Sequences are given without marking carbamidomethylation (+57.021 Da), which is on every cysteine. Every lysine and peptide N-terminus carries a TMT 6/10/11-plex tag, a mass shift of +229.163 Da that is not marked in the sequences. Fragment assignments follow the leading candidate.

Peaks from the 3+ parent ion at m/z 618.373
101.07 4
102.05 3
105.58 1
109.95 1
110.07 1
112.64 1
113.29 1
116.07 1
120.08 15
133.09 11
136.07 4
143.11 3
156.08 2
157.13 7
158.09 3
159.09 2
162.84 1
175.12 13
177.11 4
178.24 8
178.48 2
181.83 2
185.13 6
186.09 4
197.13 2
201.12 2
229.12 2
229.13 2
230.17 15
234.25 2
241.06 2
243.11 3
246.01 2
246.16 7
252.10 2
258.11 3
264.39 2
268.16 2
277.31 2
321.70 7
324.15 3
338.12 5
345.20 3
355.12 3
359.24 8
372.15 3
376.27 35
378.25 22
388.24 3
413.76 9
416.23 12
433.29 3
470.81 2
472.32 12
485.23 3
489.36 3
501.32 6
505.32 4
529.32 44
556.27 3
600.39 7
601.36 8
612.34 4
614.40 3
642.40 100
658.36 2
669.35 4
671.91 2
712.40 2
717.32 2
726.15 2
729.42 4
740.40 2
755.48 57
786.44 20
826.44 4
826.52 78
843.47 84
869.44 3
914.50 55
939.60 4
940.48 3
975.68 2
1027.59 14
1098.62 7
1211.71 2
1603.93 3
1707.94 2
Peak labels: 175.12 = y1+ | 246.16 = y2+ | 359.24 = y3+ | 472.32 = y4+ | 601.36 = y5+ | 729.42 = y6+ | 786.44 = y7+ | 843.47 = y8+ | 914.50 = y9+ | 1027.59 = y10+ | 1098.62 = y11+ | 1211.71 = y12+ | 345.20 = b1+ | 416.23 = b2+ | 529.32 = b3+ | 642.40 = b4+ | 755.48 = b5+ | 826.52 = b6+ | 939.60 = b7+ | 158.09 = y1-NH3+ | 229.13 = y2-NH3+ | 712.40 = y6-NH3+ | 826.44 = y8-NH3+ | 388.24 = a2+ | 501.32 = a3+ | 614.40 = a4+ | 157.13 = internal AI-CO | 185.13 = internal AI | 186.09 = internal GQ | 243.11 = internal GGQ | 258.11 = internal QE | 372.15 = internal GGQE | 101.07 = Imm-Q | 102.05 = Imm-E | 230.17 = whole tag
Ranking:
- DAIILAIAGGQELLAR	0.99
Mods: only the fixed ones
Calculated monoisotopic mass: 1852.0985 Da
Share of listed intensity explained: 74%
Cleavages seen: 15 of 15
Source protein: Protein transport protein Sec31A (SEC31A, A0ABI7YAX8)
Location: 597-612
Species: Felis catus
Cleavage: one end was not made by the enzyme
Order taken from the database: none

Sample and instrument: Sample species: Felis catus. Experimental condition: material: kidney cortex. The sample was digested using trypsin. The data come from Orbitrap Fusion Lumos.